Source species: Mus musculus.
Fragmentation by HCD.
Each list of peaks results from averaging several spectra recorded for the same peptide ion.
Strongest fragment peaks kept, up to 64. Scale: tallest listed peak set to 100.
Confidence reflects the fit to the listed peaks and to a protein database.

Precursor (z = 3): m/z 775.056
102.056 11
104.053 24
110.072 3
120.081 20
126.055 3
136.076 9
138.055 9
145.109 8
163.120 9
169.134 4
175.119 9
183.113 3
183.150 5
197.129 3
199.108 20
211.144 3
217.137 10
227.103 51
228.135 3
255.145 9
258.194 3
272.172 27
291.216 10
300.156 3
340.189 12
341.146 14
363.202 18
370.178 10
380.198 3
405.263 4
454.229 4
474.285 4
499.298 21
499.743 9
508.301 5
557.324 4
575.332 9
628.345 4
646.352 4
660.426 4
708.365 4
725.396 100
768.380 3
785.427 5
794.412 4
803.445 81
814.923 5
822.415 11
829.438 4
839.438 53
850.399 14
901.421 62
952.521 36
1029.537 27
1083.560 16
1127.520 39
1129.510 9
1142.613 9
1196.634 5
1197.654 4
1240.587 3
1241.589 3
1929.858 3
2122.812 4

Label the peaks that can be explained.
y1 175.119; y2 272.172; y4 499.298; y5 628.345; y6 725.396; y6(2+) 363.202; y7 839.438; y8 952.521; y9 1083.560; b1 258.194; b2 405.263; b6 901.421; b8 1127.520; b9 1240.587; y2-17 255.145; y6-17 708.365; y7-17 822.415; b3-98 474.285; b4-98 575.332; b5-18 768.380; b6-98 803.445; b8-98 1029.537; b9-98 1142.613; internal LP-28 183.150; internal PE-28 199.108; internal LP 211.144; internal PE 227.103; internal LN 228.135; internal PEL 340.189; internal NPE 341.146; internal LNPE 454.229; immonium E 102.056; immonium M 104.053; immonium F 120.081; intact tag 145.109; b9 isotope 1241.589

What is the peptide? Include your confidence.
[iTRAQ4plex]-LFS[Phospho]TLDPELMLNPENLPR (very likely); [iTRAQ4plex]-LFST[Phospho]LDPELMLNPENLPR (long shot)

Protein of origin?
Golgin subfamily A member 3 (Golga3, P55937), residues 183 to 200.

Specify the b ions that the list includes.
b1, b2, b6, b8 and b9.

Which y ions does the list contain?
y1, y2, y4, y5, y6, y7, y8 and y9.